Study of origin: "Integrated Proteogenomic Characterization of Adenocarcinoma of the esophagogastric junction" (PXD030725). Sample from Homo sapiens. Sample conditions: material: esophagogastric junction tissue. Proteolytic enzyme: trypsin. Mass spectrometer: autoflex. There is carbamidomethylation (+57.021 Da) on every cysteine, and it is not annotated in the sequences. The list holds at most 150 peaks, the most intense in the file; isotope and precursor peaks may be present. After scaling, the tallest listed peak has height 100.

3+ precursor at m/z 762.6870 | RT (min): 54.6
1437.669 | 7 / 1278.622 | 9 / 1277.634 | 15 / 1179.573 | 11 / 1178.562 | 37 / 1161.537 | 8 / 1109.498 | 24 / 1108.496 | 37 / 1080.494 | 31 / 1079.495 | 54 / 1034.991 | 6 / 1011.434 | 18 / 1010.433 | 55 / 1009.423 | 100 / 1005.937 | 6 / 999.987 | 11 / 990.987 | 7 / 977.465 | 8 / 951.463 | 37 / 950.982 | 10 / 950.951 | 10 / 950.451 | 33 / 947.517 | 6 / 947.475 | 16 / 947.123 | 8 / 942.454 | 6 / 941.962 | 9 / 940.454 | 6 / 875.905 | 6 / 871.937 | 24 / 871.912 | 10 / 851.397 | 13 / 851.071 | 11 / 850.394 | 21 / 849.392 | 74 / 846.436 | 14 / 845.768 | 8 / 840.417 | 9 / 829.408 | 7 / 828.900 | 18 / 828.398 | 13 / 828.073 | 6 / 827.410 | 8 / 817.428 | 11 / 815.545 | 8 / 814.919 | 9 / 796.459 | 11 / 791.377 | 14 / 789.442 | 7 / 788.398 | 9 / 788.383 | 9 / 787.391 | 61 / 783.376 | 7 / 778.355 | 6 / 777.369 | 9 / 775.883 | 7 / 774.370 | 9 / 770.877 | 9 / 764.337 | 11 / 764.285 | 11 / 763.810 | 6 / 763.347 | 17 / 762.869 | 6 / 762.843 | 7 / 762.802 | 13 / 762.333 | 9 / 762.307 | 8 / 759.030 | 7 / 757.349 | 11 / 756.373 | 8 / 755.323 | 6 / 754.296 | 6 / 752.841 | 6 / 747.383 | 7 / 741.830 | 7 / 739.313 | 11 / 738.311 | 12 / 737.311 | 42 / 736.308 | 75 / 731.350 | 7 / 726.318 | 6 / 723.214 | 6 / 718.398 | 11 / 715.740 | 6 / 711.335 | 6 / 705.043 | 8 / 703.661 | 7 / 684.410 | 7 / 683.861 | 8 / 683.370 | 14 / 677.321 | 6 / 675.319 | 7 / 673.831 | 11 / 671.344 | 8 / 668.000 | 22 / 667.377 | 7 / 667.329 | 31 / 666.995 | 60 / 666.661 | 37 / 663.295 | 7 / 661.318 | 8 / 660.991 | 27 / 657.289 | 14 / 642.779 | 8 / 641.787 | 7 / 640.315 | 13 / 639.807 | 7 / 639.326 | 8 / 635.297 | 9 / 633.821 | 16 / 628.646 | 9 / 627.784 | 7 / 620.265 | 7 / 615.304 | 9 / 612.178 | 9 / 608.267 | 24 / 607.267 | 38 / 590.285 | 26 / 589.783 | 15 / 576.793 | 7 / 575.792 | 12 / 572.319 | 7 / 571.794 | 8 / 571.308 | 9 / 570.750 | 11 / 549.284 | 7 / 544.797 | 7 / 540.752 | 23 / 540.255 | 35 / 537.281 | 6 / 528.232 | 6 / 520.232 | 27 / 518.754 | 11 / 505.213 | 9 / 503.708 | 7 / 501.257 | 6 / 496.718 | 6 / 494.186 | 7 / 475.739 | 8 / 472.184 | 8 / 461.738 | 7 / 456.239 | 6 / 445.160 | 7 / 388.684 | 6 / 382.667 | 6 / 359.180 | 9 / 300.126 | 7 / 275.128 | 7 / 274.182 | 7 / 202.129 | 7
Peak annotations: 1009.423: y8 | 736.308: y6 | 849.392: y7 | 787.391: b7 | 1010.433: y8 M+1 | 1079.495: b9 | 737.311: y6 M+1 | 607.267: y5 | 1178.562: b10 | 1108.496: y9 | 540.255: b9++ | 950.451: b8 | 1080.494: b9 M+1 | 520.232: y4 | 608.267: y5 M+1 | 1109.498: y9 M+1 | 540.752: b9++ M+1 | 850.394: y7 M+1 | 1011.434: y8 M+2 | 1277.634: b11 | 589.783: b10++ | 657.289: b6-NH3 | 851.397: y7 M+2 | 738.311: y6 M+2 | 1179.573: b10 M+1 | 739.313: y6 M+3 | 788.398: b7 M+1 | 505.213: y8++ | 840.417: b14++ | 639.326: b11++ | 1161.537: b10-NH3 | 475.739: b8++ | 741.830: y12-NH3++ | 1437.669: b12 | 775.883: b13++
Best match: KNNTDTLYEVVCLESESER (confident, 99%)
PTMs: only the fixed ones
Chemical formula: C94H152N26O38S
Precursor mass error: -3.9 ppm
Matched intensity: 45%
Bonds covered: 9 of 18
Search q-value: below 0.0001
Organism: Homo sapiens
Measured neutral mass: 2285.039 Da
Stretches of unproven order: K1-L7, E16-R19